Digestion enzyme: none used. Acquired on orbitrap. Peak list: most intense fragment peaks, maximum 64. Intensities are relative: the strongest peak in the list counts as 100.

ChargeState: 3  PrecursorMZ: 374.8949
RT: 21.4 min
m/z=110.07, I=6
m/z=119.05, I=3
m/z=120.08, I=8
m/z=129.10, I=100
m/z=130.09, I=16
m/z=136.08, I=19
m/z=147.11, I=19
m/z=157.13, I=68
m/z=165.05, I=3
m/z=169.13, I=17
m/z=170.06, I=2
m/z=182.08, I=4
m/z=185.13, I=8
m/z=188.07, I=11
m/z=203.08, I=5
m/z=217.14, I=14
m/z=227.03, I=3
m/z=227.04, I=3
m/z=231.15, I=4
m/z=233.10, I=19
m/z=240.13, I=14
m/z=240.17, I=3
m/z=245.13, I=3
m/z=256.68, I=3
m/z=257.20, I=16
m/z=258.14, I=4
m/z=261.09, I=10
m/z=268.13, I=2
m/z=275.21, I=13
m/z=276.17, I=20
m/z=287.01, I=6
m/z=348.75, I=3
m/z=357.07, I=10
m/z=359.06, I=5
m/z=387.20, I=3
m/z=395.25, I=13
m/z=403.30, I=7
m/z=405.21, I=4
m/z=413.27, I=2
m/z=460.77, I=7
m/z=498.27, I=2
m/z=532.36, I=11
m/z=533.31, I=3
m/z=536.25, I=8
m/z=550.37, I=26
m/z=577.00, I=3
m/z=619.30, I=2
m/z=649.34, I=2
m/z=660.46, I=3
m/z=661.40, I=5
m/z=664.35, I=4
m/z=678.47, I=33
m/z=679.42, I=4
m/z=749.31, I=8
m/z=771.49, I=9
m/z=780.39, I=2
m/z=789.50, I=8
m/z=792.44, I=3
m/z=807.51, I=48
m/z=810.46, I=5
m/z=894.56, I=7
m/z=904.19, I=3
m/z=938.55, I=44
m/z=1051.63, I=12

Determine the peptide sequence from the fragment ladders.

The neutral mass is 1121.663 Da for the 3+ precursor at m/z 374.8949.

In the y series, reading runs from the C-terminus and begins at water plus a proton (19.018):
y1 147.11: +128.09 = K
y2 275.21: +128.10 = K
y3 403.30: +128.09 = K
y4 550.37: +147.07 = F
y5 678.47: +128.10 = K
y6 807.51: +129.04 = E
y7 938.55: +131.04 = M
y8 1051.63: +113.08 = L/I
The whole peptide (MH+) lies 71.04 above the last y ion, matching A

Matched peptide: ALMEKFKKK. Calculated mass: 1121.663 Da. The mass differences alone cannot distinguish L from I.

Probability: 99%
Peak annotations: y1-H2O (129.10) | a2 (157.13) | y6 (807.51) | y7 (938.55) | y5 (678.47) | y4 (550.37) | KF internal (276.17) | ME-CO internal (233.10) | y1 (147.11) | y1-NH3 (130.09) | y2-H2O (257.20) | EK-H2O internal (240.13) | LM-CO internal (217.14) | y6-H2O²⁺ (395.25) | y2 (275.21) | y8 (1051.63) | y4-H2O (532.36) | ME internal (261.09) | MEKF internal (536.25) | b2 (185.13) | immonium F (120.08) | y6-H2O (789.50) | y3 (403.30) | y7-H2O²⁺ (460.77) | EK internal (258.14) | EKF internal (405.21) | EKFK internal (533.31) | LM internal (245.13) | EKF-H2O internal (387.20)